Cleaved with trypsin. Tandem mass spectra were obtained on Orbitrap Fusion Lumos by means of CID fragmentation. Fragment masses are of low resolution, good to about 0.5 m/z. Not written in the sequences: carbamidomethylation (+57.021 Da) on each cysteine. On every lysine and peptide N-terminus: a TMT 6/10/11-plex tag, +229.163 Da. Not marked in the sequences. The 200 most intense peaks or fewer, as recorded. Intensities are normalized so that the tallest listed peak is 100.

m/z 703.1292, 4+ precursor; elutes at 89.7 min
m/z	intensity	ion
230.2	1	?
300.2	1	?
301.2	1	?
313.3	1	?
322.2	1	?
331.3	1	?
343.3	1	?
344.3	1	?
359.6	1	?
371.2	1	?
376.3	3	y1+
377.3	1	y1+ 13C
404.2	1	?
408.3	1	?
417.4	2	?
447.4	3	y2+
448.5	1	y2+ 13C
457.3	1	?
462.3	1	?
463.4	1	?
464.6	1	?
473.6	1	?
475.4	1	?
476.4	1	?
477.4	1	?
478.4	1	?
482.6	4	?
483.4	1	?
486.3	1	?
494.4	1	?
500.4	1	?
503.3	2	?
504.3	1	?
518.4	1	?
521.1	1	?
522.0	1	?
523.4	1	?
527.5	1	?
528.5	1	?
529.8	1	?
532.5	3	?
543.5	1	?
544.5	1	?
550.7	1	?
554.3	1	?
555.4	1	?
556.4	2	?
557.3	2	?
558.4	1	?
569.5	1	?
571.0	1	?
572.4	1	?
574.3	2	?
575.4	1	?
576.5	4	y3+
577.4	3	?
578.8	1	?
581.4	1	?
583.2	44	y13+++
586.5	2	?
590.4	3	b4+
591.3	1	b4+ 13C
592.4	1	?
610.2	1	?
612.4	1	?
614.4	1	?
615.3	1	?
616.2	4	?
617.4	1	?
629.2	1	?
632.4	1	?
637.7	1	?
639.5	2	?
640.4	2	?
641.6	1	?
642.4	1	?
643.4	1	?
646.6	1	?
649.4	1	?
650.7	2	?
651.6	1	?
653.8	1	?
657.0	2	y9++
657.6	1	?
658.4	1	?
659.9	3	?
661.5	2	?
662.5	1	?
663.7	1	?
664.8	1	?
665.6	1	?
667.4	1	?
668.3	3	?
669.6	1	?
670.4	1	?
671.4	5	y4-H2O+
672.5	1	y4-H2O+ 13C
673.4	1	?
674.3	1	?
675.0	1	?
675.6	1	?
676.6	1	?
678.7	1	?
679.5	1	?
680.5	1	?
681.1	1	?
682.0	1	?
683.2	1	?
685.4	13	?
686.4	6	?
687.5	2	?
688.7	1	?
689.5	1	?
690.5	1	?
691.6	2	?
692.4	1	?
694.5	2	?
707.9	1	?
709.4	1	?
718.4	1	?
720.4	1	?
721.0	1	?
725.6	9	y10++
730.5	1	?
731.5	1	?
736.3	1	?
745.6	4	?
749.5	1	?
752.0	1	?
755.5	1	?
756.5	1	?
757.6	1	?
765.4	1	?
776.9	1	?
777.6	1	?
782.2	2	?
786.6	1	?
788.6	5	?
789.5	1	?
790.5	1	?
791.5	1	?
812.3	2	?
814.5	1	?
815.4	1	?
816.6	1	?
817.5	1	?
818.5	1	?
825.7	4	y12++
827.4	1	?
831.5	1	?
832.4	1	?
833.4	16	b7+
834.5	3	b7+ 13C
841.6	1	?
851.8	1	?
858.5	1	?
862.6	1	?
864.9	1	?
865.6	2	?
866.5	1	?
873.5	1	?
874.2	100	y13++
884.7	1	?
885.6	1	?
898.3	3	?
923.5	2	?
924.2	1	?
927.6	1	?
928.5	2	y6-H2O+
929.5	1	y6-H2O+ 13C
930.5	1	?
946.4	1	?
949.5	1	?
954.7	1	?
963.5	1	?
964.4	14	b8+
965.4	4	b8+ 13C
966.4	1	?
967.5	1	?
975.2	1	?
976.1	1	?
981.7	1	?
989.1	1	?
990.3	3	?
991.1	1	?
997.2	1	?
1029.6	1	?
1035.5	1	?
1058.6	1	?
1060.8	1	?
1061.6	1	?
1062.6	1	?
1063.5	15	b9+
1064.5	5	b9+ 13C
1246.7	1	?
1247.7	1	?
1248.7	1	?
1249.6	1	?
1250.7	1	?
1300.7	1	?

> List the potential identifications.
SGESAGDMVPSIHRPLEQLEAK, probability 99%